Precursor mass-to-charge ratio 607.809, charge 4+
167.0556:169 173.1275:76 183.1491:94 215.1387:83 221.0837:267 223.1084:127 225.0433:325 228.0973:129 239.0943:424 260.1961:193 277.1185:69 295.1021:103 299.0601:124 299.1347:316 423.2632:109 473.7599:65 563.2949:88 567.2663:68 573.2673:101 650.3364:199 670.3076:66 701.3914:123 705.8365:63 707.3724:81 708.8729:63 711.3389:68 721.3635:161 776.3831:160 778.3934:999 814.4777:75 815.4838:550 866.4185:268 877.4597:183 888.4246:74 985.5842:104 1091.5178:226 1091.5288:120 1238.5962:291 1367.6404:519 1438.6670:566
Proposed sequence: KHDWVAEPGAFEAIVGASSTDIK (0.99)
Theoretical neutral mass: 2427.2070 Da
Intensity explained: 51%
Bond coverage: 12 of 22
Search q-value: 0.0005
Observed mass: 2427.207 Da
Stretches of unproven order: K1-W4, V5-E7, P8-A10, S19-D21, I22-K23
Interpreted peaks: 260.20 y2; 277.12 int FE; 563.29 y5; 567.27 b4; 573.27 int PGAFEA; 650.34 y6; 711.34 b13-NH3²⁺; 721.36 y7; 776.38 b14²⁺; 778.39 y8; 866.42 b7; 877.46 y9; 1091.53 b10; 1238.60 b11; 1367.64 b12; 1438.67 b13

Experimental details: Sample from Flavobacterium johnsoniae. Sample details: strain: CJ1827 (streptomycin-resistant derivative of ATCC 17061); material: cell lysate; medium: Casitone Yeast Extract (CYE); extract: anti-GFP co-immunoprecipitation after DSSO cross-linking. Cleavage enzyme: trypsin. Note that the instrument was Q Exactive Plus. Processing: isotope clusters collapsed and converted to charge 1; other peaks left as measured.